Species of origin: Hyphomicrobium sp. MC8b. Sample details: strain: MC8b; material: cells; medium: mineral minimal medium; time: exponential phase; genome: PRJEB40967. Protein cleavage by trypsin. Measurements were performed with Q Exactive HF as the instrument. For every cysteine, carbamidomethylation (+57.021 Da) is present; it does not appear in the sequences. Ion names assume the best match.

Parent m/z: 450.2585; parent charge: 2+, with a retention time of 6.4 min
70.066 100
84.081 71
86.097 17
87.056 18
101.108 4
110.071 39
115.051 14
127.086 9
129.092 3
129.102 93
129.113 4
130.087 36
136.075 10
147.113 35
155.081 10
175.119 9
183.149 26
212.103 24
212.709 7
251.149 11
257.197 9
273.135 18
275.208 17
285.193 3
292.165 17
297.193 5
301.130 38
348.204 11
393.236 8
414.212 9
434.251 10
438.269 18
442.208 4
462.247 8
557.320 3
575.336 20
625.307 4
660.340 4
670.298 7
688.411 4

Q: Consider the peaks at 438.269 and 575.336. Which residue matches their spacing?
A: It works out to 137.067, which fits histidine (H) (residue mass 137.059).

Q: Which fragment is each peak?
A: Imm-P at 70.066, y1-H2O at 129.102, Imm-K-NH3 at 84.081, Imm-H at 110.071, internal-HY at 301.130, y1-NH3 at 130.087, y1 at 147.113, b3 at 212.103, y4 at 575.336, internal-HY-CO at 273.135, a2 at 87.056, y3 at 438.269, Imm-L/I at 86.097, internal-YK at 292.165, y2 at 275.208, b2 at 115.051, internal-PLH at 348.204, internal-LH at 251.149, Imm-Y at 136.075, internal-GP at 155.081, a5 at 434.251, internal-GP-CO at 127.086, internal-LHY at 414.212, y2-H2O at 257.197, b5 at 462.247, y6^2+ at 393.236, y5 at 688.411, Imm-K at 101.108, b6 at 625.307, y4-H2O at 557.320

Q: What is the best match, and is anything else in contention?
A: GGPLHYKK
How sure: high, 99%
Lower-ranked matches: none

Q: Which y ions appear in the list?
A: y1, y2, y3, y4, y5 and y6.